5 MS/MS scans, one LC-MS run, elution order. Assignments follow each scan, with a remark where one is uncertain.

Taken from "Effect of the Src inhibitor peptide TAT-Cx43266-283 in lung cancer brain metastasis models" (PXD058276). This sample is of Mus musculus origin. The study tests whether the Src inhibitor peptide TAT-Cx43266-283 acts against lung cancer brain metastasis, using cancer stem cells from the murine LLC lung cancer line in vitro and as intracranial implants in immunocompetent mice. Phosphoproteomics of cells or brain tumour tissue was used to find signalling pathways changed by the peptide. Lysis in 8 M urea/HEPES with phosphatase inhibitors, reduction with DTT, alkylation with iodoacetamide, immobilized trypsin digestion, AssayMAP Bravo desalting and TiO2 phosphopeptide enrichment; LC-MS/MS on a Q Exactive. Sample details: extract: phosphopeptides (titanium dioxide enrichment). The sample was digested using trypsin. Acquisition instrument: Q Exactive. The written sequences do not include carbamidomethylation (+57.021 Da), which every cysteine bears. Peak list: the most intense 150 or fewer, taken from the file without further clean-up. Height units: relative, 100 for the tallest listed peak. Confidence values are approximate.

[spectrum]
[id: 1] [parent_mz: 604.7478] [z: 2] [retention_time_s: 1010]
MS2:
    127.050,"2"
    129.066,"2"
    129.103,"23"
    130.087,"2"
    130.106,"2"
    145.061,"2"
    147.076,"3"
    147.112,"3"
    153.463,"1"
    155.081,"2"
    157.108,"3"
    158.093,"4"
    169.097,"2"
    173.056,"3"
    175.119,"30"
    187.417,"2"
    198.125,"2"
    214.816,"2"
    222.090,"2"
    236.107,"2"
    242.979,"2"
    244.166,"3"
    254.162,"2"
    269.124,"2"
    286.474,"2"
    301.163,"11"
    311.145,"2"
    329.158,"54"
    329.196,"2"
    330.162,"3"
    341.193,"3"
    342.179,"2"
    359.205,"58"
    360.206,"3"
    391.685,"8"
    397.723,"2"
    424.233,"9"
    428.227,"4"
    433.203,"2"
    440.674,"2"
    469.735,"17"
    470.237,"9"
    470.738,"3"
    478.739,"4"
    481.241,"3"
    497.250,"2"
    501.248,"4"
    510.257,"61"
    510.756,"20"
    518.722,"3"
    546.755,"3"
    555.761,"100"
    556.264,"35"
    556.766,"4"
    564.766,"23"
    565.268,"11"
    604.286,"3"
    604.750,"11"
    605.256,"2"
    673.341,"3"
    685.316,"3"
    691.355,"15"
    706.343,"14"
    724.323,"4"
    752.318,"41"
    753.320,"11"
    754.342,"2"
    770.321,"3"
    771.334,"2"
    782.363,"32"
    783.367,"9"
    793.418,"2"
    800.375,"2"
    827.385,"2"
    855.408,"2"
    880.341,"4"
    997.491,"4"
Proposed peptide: GDRPPCS[Phospho]PSR
Confidence in the match: 0.99
Assignments: 175.119 (y1); 359.205 (y3); 880.341 (y7); 440.674 (y7(2+)); 518.722 (y8(2+)); 173.056 (b2); 329.158 (b3); 157.108 (y1-H2O); 158.093 (y1-NH3); 341.193 (y3-H2O); 342.179 (y3-NH3); 428.227 (y4-H3PO4); 685.316 (y6-H3PO4); 782.363 (y7-H3PO4); 391.685 (y7-H3PO4(2+)); 469.735 (y8-H3PO4(2+)); 311.145 (b3-H2O); 752.318 (b7-H3PO4); 145.061 (a2); 301.163 (a3); 555.761 (prec-H3PO4(2+)); 604.750 (prec(2+)); 254.162 (internal RP); 330.162 (b3 iso1); 360.206 (y3 iso1); 470.237 (y8-H3PO4(2+) iso1); 470.738 (y8-H3PO4(2+) iso2); 556.264 (prec-H3PO4(2+) iso1); 556.766 (prec-H3PO4(2+) iso2); 605.256 (prec(2+) iso1); 753.320 (b7-H3PO4 iso1); 783.367 (y7-H3PO4 iso1)

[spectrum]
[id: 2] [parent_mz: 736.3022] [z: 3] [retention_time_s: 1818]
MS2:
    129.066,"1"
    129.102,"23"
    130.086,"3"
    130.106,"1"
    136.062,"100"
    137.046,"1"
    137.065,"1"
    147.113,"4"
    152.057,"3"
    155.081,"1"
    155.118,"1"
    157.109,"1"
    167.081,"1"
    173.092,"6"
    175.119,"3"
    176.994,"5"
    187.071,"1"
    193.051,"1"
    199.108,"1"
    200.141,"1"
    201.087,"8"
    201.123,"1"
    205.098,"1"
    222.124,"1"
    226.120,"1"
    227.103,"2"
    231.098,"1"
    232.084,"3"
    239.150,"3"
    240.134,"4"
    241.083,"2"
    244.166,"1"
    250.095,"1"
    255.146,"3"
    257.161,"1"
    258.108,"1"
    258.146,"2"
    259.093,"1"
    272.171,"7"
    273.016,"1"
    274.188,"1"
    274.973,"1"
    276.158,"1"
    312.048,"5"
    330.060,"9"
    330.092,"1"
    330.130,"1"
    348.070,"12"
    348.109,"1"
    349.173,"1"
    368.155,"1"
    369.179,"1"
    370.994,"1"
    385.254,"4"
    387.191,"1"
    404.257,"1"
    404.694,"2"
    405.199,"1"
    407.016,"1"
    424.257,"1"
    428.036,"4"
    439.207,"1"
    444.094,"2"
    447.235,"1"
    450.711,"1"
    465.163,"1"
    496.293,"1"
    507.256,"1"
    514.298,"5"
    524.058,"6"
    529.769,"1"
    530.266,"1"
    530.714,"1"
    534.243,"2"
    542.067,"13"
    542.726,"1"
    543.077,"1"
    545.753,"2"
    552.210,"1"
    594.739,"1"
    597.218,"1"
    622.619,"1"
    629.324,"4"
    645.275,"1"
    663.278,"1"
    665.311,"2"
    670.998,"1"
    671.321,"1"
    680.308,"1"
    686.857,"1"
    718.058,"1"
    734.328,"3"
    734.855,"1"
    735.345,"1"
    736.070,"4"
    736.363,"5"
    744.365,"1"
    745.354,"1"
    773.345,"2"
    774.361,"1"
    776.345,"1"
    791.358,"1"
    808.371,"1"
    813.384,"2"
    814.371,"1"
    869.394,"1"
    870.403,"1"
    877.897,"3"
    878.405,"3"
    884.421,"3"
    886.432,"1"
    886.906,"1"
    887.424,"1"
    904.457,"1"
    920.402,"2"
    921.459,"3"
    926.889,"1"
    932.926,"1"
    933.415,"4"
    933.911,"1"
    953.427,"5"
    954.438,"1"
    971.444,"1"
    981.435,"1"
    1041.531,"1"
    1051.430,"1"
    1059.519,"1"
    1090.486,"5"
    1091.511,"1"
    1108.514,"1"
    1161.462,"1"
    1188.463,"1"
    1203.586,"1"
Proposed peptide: KQGGGDHQIHS[Phospho]AS[Phospho]DDEIPR
Confidence in the match: 0.90
Assignments: 175.119 (y1); 272.171 (y2); 385.254 (y3); 514.298 (y4); 629.324 (y5); 257.161 (b2); 680.308 (b7); 808.371 (b8); 404.694 (b8(2+)); 921.459 (b9); 157.109 (y1-H2O); 255.146 (y2-NH3); 496.293 (y4-H2O); 813.384 (y7-H3PO4); 884.421 (y8-H3PO4); 1188.463 (y10-H3PO4); 594.739 (y10-H3PO4(2+)); 926.889 (y17-H3PO4(2+)); 239.150 (b2-H2O); 240.134 (b2-NH3); 663.278 (b7-NH3); 405.199 (b8(2+) iso1)

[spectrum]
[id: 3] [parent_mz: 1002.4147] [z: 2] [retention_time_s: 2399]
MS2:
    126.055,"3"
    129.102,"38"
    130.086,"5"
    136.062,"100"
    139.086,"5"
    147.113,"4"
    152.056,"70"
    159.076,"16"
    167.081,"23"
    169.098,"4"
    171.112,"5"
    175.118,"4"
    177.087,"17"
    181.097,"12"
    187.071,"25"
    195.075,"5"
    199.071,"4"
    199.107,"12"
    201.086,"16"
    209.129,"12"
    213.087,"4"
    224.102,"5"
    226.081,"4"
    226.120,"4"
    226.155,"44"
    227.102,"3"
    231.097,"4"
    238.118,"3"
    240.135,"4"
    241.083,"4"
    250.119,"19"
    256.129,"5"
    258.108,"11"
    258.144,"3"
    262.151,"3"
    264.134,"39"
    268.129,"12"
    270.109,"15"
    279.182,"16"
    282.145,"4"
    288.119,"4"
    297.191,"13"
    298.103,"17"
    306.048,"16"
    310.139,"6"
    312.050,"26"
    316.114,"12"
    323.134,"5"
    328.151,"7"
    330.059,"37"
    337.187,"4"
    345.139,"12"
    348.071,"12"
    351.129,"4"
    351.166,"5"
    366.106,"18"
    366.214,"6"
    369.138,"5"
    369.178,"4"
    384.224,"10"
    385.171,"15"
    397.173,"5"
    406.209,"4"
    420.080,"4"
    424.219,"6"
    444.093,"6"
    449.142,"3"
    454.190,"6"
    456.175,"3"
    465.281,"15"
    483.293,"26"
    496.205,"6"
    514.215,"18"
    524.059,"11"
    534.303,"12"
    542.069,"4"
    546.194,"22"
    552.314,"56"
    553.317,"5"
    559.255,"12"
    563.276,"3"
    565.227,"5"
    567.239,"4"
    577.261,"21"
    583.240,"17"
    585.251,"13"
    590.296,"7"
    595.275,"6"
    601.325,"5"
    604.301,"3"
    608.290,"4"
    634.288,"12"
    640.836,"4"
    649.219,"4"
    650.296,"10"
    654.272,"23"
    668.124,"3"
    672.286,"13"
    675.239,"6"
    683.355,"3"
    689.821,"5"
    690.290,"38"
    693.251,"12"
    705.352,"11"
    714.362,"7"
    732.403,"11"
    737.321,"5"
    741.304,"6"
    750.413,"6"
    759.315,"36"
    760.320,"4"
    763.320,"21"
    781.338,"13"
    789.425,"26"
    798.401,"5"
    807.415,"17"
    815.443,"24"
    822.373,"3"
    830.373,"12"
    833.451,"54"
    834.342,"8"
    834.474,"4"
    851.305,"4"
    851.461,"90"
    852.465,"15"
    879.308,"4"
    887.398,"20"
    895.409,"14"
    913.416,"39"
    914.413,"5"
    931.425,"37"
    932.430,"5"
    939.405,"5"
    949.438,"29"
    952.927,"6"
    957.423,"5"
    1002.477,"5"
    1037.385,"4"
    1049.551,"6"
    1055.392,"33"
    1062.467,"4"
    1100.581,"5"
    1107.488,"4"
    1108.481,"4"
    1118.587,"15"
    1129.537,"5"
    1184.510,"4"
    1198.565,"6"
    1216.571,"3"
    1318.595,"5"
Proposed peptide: KPASVS[Phospho]PTTPTS[Phospho]PTEGEAS
Confidence in the match: 0.95
Assignments: 177.087 (y2); 690.290 (y7); 1055.392 (y10); 226.155 (b2); 297.191 (b3); 384.224 (b4); 483.293 (b5); 650.296 (b6); 949.438 (b9); 159.076 (y2-H2O); 288.119 (y3-H2O); 345.139 (y4-H2O); 672.286 (y7-H2O); 759.315 (y8-H3PO4); 957.423 (y10-H3PO4); 1037.385 (y10-H2O); 209.129 (b2-NH3); 279.182 (b3-H2O); 366.214 (b4-H2O); 465.281 (b5-H2O); 552.314 (b6-H3PO4); 750.413 (b8-H3PO4); 830.373 (b8-H2O); 851.461 (b9-H3PO4); 931.425 (b9-H2O); 1129.537 (b11-H2O); 238.118 (internal PAS-H2O); 240.135 (internal ASV-H2O); 256.129 (internal PAS); 258.108 (internal GEA); 258.144 (internal ASV); 298.103 (internal EGE-H2O); 310.139 (internal PTE-H2O); 316.114 (internal EGE); 328.151 (internal PTE); 366.106 (internal S[Phospho]PT); 385.171 (internal PTEG); 514.215 (internal PTEGE); 585.251 (internal PTEGEA); 693.251 (internal PTS[Phospho]PTE); 553.317 (b6-H3PO4 iso1); 760.320 (y8-H3PO4 iso1); 852.465 (b9-H3PO4 iso1); 932.430 (b9-H2O iso1)

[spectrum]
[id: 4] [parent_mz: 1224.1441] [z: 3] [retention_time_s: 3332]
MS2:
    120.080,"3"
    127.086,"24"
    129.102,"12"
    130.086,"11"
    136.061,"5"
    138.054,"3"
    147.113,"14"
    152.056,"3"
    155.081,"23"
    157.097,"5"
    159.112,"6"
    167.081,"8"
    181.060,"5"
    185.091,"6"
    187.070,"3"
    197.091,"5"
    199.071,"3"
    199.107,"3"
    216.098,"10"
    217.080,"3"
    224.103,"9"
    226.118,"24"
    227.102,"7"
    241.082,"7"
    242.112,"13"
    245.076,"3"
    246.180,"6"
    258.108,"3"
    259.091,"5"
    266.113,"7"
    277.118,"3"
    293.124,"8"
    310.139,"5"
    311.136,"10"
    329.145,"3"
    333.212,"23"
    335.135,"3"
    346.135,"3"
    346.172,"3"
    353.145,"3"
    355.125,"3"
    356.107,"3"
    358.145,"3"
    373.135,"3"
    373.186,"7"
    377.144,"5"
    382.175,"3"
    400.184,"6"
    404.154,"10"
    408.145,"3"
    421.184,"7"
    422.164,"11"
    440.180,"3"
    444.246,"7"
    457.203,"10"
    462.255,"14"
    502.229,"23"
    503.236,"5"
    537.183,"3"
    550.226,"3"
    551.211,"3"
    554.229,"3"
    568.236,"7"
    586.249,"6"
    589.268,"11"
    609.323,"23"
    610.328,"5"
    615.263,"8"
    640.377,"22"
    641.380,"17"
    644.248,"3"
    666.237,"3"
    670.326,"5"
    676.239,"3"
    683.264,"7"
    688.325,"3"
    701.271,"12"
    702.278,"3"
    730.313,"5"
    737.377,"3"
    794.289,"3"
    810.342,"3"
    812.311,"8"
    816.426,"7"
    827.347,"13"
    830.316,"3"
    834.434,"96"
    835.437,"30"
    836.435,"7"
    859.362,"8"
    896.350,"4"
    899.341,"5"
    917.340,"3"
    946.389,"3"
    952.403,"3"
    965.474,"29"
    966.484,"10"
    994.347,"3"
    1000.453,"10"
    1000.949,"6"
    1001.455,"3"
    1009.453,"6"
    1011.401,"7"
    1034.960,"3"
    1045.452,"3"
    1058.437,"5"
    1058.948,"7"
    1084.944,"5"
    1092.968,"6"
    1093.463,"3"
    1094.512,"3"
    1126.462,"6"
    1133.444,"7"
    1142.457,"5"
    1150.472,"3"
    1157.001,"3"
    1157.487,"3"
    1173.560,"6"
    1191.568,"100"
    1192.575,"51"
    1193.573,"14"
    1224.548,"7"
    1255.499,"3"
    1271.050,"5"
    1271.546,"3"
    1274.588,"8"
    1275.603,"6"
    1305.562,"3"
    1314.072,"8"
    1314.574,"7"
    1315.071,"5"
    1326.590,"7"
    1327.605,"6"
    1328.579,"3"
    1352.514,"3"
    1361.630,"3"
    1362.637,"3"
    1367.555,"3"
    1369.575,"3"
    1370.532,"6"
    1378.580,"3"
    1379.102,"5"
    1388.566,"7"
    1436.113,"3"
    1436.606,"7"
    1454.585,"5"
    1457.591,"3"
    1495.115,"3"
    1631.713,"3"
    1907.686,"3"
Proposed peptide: GPSSQEDESGGLEDS[Phospho]PDRGACST[Phospho]PEMPQFESVK
Confidence in the match: 0.60
Runners-up: GPSSQEDESGGLEDS[Phospho]PDRGACS[Phospho]TPEMPQFESVK [0.30]
Assignments, taking the likeliest candidate: 147.113 (y1); 246.180 (y2); 333.212 (y3); 462.255 (y4); 609.323 (y5); 737.377 (y6); 834.434 (y7); 965.474 (y8); 1094.512 (y9); 1191.568 (y10); 730.313 (y12(2+)); 952.403 (y16(2+)); 1058.437 (y18(2+)); 155.081 (b2); 242.112 (b3); 329.145 (b4); 457.203 (b5); 586.249 (b6); 701.271 (b7); 830.316 (b8); 917.340 (b9); 129.102 (y1-H2O); 130.086 (y1-NH3); 444.246 (y4-H2O); 816.426 (y7-H2O); 1173.560 (y10-H2O); 1361.630 (y12-H3PO4); 1009.453 (y18-H3PO4(2+)); 1150.472 (y20-H3PO4(2+)); 224.103 (b3-H2O); 311.136 (b4-H2O); 440.180 (b5-NH3); 568.236 (b6-H2O); 683.264 (b7-H2O); 812.311 (b8-H2O); 899.341 (b9-H2O); 1126.462 (b12-H2O); 1255.499 (b13-H2O); 1370.532 (b14-H2O); 127.086 (a2); 157.097 (internal PS-CO); 167.081 (internal PS-H2O); 185.091 (internal PS); 199.071 (internal ES-H2O); 199.107 (internal PE-CO); 216.098 (internal SQ); 217.080 (internal ES); 226.118 (internal PQ); 227.102 (internal PE); 245.076 (internal ED); 258.108 (internal QE); 277.118 (internal FE); 355.125 (internal QED-H2O); 358.145 (internal PEM); 373.135 (internal QED); 373.186 (internal PQF); 400.184 (internal PSSQ); 502.229 (internal PQFE); 644.248 (internal PSSQED); 688.325 (internal PQFESV); 120.080 (immonium F); 503.236 (internal PQFE iso1); 610.328 (y5 iso1); 702.278 (b7 iso1); 835.437 (y7 iso1); 836.435 (y7 iso2); 966.484 (y8 iso1); 1058.948 (y18(2+) iso1); 1192.575 (y10 iso1); 1193.573 (y10 iso2); 1362.637 (y12-H3PO4 iso1)

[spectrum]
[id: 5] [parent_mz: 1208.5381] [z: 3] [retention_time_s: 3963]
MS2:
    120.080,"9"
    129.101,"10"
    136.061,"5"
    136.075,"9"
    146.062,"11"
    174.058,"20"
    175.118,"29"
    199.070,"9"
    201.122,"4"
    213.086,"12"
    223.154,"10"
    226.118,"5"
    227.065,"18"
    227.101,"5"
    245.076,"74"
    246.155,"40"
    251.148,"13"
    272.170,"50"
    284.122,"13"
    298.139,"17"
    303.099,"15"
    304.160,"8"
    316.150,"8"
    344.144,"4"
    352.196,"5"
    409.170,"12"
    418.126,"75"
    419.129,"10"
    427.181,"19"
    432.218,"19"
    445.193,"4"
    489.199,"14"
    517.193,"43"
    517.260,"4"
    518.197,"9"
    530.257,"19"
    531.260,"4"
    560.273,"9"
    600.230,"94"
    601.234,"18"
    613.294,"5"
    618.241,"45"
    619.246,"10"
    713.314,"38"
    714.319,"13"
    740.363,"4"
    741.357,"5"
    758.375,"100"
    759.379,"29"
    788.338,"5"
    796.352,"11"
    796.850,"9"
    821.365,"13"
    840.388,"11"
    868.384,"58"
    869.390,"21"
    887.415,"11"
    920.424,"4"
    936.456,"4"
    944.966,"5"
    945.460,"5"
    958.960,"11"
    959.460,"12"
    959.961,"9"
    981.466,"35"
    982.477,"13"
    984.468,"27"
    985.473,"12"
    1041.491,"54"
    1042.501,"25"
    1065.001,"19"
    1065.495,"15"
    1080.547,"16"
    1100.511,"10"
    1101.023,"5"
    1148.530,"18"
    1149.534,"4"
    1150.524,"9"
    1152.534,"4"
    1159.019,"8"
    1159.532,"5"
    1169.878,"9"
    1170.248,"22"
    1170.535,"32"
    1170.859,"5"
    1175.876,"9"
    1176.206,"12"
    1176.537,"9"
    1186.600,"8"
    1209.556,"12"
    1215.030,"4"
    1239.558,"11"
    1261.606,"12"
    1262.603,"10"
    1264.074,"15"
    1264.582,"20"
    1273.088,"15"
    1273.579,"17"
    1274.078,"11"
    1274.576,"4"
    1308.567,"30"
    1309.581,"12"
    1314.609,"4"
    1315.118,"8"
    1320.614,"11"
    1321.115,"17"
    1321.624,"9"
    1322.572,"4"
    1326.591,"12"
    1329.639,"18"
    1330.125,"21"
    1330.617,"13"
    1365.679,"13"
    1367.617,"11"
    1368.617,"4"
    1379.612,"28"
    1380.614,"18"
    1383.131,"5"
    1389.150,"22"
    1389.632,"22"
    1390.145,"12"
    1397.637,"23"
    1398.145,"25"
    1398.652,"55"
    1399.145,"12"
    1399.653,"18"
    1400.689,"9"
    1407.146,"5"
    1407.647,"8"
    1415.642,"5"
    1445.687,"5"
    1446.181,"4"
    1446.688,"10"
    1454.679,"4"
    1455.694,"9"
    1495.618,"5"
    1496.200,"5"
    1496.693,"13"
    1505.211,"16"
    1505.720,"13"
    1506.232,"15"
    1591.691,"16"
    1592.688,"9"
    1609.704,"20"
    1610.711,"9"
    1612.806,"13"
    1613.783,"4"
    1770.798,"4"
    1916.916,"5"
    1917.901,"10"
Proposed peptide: [Acetyl]-MEDVTLHIVERPYSGFPDASS[Phospho]EGPEPTQGEAR
Confidence in the match: 0.85
Runners-up: [Acetyl]-MEDVTLHIVERPYSGFPDAS[Phospho]SEGPEPTQGEAR [0.10]
Assignments, taking the likeliest candidate: 175.118 (y1); 246.155 (y2); 432.218 (y4); 560.273 (y5); 758.375 (y7); 887.415 (y8); 984.468 (y9); 1041.491 (y10); 1170.535 (y11); 174.058 (b1); 303.099 (b2); 418.126 (b3); 517.193 (b4); 618.241 (b5); 868.384 (b7); 981.466 (b8); 1365.679 (b11); 1916.916 (b16); 958.960 (b16(2+)); 1065.001 (b18(2+)); 1100.511 (b19(2+)); 740.363 (y7-H2O); 1239.558 (y12-H3PO4); 1326.591 (y13-H3PO4); 1609.704 (y16-H3PO4); 1159.019 (y22-H3PO4(2+)); 1273.088 (y24-H3PO4(2+)); 1454.679 (y27-H3PO4(2+)); 1505.211 (y28-H3PO4(2+)); 600.230 (b5-H2O); 713.314 (b6-H2O); 146.062 (a1); 489.199 (a4); 840.388 (a7); 1175.876 (prec-H3PO4(3+)); 201.122 (internal VT); 213.086 (internal PD); 223.154 (internal LH-CO); 227.065 (internal ED-H2O); 227.101 (internal PE); 245.076 (internal ED); 251.148 (internal LH); 284.122 (internal PDA); 298.139 (internal DVT-H2O); 316.150 (internal DVT); 344.144 (internal EDV); 352.196 (internal TLH); 445.193 (internal EDVT); 120.080 (immonium F); 136.075 (immonium Y); 419.129 (b3 iso1); 518.197 (b4 iso1); 601.234 (b5-H2O iso1); 619.246 (b5 iso1); 714.319 (b6-H2O iso1); 759.379 (y7 iso1); 869.390 (b7 iso1); 959.460 (b16(2+) iso1); 959.961 (b16(2+) iso2); 982.477 (b8 iso1); 985.473 (y9 iso1); 1042.501 (y10 iso1); 1065.495 (b18(2+) iso1); 1101.023 (b19(2+) iso1); 1176.206 (prec-H3PO4(3+) iso1); 1176.537 (prec-H3PO4(3+) iso2); 1273.579 (y24-H3PO4(2+) iso1); 1274.078 (y24-H3PO4(2+) iso2); 1274.576 (y24-H3PO4(2+) iso3); 1505.720 (y28-H3PO4(2+) iso1); 1506.232 (y28-H3PO4(2+) iso2); 1610.711 (y16-H3PO4 iso1)